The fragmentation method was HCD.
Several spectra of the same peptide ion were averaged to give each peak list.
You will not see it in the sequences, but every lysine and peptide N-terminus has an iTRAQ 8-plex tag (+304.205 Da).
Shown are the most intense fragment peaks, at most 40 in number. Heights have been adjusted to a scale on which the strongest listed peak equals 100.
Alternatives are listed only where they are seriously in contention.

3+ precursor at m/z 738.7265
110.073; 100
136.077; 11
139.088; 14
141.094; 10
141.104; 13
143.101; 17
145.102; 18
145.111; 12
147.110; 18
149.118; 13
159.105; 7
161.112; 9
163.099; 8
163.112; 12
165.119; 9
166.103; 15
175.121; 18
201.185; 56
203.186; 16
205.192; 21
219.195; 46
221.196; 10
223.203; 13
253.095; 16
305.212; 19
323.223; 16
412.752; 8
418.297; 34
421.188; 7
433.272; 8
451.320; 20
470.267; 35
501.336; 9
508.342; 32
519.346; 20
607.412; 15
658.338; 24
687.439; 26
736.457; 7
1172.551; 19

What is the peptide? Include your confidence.
ITPAHDFNDYEVGK
Confidence: 99%
Next best: -

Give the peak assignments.
imm(H) = 110.073, imm(Y) = 136.077, int. HD = 253.095, tag ion = 305.212, b5 2+ = 412.752, b1 = 418.297, int. PAHD = 421.188, y1 = 451.320, b6 2+ = 470.267, b2-H2O = 501.336, y2 = 508.342, b2 = 519.346, y3 = 607.412, b9 2+ = 658.338, b4 = 687.439, y4 = 736.457

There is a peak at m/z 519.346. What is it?
Identity of m/z 519.346: b2 - the first 2 residues (IT), charge 1+.

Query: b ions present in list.
b1, b2, b4, b5, b6 and b9.

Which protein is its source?
Valine--tRNA ligase (valS, P07118), residues 278 to 291.

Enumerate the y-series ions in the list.
y1, y2, y3 and y4.